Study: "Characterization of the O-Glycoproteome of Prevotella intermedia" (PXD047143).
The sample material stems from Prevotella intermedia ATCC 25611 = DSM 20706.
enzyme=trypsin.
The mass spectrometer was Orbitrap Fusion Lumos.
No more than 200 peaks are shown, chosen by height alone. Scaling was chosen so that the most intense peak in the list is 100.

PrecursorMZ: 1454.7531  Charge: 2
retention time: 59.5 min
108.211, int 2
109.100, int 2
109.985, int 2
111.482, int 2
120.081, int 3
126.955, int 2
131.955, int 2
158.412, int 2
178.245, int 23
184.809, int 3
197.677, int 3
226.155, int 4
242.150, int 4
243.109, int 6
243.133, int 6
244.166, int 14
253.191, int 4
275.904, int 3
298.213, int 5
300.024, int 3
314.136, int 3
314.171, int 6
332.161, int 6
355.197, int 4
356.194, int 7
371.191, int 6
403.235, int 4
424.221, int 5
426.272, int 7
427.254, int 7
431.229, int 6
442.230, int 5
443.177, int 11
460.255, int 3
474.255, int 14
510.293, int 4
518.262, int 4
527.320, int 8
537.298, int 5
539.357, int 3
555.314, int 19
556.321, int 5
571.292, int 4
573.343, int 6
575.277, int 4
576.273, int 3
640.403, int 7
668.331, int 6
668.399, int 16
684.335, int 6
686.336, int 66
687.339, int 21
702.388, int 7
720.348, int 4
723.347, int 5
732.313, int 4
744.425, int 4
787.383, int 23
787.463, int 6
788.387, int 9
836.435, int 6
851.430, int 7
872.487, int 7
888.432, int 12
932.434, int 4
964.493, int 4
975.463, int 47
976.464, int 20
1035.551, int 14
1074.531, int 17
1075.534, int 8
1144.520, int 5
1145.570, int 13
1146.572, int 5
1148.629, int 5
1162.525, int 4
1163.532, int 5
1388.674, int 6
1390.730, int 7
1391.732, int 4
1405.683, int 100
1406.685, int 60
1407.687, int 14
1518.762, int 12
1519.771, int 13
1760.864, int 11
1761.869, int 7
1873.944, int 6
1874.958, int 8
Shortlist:
* ALLEAGLFGYINQLPYAVSTTPDTEPK: very high, 99%
Error: +0.4 ppm | Intensity explained: 79% | Backbone bonds with an ion: 17 of 26 | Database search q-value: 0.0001 | From protein: Na(+)-translocating NADH-quinone reductase subunit A (nqrA, A0A2M8TJM8) | Residues the ladder does not order: A1-L3, A5-G6, F8-G9, N12-Q13, P15-Y16, P22-D23, T24-E25, P26-K27
Fragment annotation:
120.081 → Imm-F
226.155 → y2-H2O
242.150 → internal QL
243.109 → internal NQ
243.133 → internal LE
244.166 → y2
298.213 → b3
314.136 → internal TPD
314.171 → internal LEA
332.161 → internal PYA
355.197 → y3-H2O
356.194 → internal INQ
371.191 → internal LEAG
427.254 → b4
431.229 → internal PYAV
443.177 → internal PDTE
474.255 → y4
518.262 → internal PYAVS
527.320 → a6
537.298 → b6-H2O
555.314 → b6
556.321 → b6+i
640.403 → a7
668.331 → y6-H2O
668.399 → b7
686.336 → y6
687.339 → y6+i
787.383 → y7
788.387 → y7+i
872.487 → b9
888.432 → y8
975.463 → y9
976.464 → y9+i
1035.551 → b10
1074.531 → y10
1075.534 → y10+i
1145.570 → y11
1146.572 → y11+i
1148.629 → b11
1390.730 → b13
1391.732 → b13+i
1405.683 → y13
1406.685 → y13+i
1407.687 → y13+2i
1518.762 → y14
1519.771 → y14+i
1760.864 → y16
1761.869 → y16+i
1873.944 → y17
1874.958 → y17+i